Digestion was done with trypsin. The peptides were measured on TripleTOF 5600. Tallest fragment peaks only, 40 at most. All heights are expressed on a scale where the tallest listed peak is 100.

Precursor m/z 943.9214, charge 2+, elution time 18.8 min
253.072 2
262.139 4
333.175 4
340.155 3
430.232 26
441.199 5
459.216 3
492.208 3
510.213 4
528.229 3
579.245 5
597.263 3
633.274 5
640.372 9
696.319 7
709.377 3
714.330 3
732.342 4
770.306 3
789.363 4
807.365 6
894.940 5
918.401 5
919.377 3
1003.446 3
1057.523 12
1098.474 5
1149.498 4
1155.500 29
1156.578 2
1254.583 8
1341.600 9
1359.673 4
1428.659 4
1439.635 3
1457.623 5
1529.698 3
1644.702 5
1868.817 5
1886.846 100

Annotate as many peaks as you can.
- 1886.846: prec
- 1155.500: y10
- 430.232: y4
- 1057.523: y10-H3PO4
- 640.372: y6
- 1341.600: y12
- 1254.583: y11
- 807.365: y7
- 633.274: b6
- 1457.623: b13
- 894.940: prec-H3PO4^2
- 918.401: y8-NH3
- 1098.474: y9
- 441.199: b4-H2O
- 1644.702: y15
- 262.139: y2
- 333.175: y3
- 732.342: b7
- 1149.498: b11-H3PO4
- 1428.659: y13
- 789.363: b8
- 714.330: b7-H2O
- 340.155: b3-H2O
- 459.216: b4
- 709.377: y7-H3PO4
- 1439.635: b13-H2O
- 1529.698: y14
- 528.229: b5-H2O
- 1156.578: y11-H3PO4

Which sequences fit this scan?
1. ELDTSSVGYQS[Phospho]PLPADK (99%)